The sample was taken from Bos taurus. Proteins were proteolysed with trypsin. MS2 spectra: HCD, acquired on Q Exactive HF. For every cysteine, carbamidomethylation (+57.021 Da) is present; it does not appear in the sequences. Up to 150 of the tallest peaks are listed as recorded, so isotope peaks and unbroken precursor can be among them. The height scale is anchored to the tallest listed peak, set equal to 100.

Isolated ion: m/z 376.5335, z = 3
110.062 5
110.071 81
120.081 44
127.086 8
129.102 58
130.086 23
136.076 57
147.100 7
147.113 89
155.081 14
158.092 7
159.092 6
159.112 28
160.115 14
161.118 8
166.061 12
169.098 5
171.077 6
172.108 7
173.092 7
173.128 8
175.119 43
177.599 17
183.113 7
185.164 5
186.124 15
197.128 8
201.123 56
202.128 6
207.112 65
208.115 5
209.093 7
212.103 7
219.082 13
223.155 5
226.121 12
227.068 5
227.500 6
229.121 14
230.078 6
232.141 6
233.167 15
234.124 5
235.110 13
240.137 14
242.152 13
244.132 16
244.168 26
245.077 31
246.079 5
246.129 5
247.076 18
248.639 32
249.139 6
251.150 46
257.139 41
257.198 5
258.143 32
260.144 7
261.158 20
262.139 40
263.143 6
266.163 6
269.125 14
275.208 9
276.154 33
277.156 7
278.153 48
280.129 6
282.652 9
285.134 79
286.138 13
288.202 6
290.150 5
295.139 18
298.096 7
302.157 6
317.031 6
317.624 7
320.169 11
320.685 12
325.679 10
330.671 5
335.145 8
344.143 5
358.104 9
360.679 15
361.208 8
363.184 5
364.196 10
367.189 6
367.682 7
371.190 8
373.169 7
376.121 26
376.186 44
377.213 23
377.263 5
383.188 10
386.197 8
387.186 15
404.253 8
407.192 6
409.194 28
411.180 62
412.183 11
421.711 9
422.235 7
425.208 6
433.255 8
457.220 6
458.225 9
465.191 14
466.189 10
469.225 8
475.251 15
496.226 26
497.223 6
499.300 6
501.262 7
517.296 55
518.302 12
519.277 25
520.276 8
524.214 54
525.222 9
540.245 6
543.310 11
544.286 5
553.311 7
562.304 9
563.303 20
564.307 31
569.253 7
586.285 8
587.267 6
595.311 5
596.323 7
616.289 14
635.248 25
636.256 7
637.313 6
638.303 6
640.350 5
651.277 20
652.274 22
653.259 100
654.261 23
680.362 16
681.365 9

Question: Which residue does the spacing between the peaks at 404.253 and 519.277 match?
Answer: Gap of 115.024 observed, consistent with residue mass 115.027 for aspartate (D).

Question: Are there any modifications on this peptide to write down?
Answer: Nope.

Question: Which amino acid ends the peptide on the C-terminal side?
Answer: Lysine (K)

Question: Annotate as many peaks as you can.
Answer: 110.071 imm. H, 120.081 imm. F, 129.102 y1-18, 130.086 y1-17, 147.113 y1, 257.139 a2, 258.143 y2-18, 260.144 y4^2, 276.154 y2, 277.156 y2 isotope, 285.134 b2, 286.138 b2 isotope, 373.169 internal-DKE, 404.253 y3, 422.235 y7^2, 496.226 b4, 501.262 y4-18, 519.277 y4, 520.276 y4 isotope

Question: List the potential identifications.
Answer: HFPNIDKEK
Probability correct: 99%
Other candidates: none close